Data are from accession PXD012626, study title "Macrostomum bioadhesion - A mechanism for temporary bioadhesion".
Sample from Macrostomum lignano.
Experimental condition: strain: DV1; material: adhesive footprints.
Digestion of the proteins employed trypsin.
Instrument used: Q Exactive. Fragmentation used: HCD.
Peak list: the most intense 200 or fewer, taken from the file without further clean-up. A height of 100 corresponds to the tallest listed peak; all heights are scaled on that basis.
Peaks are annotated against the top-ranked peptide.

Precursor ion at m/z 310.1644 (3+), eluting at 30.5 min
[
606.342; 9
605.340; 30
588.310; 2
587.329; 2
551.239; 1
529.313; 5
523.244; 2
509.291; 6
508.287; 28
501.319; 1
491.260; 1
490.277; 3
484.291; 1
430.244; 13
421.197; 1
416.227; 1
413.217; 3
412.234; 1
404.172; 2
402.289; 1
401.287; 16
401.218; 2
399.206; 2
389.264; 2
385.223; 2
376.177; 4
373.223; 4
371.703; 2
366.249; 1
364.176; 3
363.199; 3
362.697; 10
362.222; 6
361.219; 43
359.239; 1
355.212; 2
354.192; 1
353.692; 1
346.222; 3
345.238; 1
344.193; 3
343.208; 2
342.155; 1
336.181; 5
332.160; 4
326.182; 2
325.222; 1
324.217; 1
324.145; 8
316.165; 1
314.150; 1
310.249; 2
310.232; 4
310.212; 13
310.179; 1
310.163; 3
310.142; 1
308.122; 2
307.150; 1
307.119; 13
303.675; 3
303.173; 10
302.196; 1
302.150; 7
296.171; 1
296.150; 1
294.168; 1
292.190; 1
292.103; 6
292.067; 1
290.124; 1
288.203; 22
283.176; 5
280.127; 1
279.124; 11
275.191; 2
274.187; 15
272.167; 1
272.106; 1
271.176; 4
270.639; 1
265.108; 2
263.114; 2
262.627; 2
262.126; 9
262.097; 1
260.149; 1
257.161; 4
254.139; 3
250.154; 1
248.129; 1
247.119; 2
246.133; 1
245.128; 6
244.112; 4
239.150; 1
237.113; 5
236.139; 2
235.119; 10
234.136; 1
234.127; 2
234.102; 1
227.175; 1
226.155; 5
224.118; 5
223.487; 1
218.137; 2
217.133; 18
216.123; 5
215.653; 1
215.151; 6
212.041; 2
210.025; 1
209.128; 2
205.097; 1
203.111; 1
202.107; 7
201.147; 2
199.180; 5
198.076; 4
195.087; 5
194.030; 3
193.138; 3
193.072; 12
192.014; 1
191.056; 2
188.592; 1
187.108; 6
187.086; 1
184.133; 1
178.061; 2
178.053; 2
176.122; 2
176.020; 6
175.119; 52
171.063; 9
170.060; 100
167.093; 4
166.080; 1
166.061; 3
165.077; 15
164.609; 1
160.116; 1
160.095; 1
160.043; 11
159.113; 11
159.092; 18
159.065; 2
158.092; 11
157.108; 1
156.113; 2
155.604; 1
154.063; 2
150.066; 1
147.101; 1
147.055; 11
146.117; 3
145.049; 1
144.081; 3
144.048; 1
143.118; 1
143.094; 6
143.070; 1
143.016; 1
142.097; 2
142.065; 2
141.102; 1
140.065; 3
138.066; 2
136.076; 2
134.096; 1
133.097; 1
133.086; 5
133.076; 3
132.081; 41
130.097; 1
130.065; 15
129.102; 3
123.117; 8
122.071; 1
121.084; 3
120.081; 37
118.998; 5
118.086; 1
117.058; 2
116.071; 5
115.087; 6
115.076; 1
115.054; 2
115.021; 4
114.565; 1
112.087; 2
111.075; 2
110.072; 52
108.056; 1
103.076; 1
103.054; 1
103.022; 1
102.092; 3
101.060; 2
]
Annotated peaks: imm. H at 110.072 | imm. H isotope at 111.075 | imm. R-NH3 at 112.087 | imm. F at 120.081 | imm. F isotope at 121.084 | y1-H2O at 157.108 | y1-NH3 at 158.092 | imm. W at 159.092 | imm. W isotope at 160.095 | y1 at 175.119 | y1 isotope at 176.122 | y2-NH3 at 257.161 | y2 at 274.187 | y2 isotope at 275.191 | y5-H2O 2+ at 294.168 | a2 at 296.150 | y5 2+ at 303.173 | y5 2+ isotope at 303.675 | p 3+ at 310.163 | int PFS-H2O at 314.150 | b2 at 324.145 | int PFS at 332.160 | y3-H2O at 343.208 | y3-NH3 at 344.193 | y3 at 361.219 | y3 isotope at 362.222 | y6-H2O 2+ at 362.697 | y6-H2O 2+ isotope at 363.199 | y6 2+ at 371.703 | b3 at 421.197 | y4-H2O at 490.277 | y4-NH3 at 491.260 | y4 at 508.287 | y4 isotope at 509.291 | y5-H2O at 587.329 | y5-NH3 at 588.310 | y5 at 605.340 | y5 isotope at 606.342
Top hit: WHPFSVR [99%]
PTMs: none | Monoisotopic mass: 927.4715 Da | Matched intensity: 36%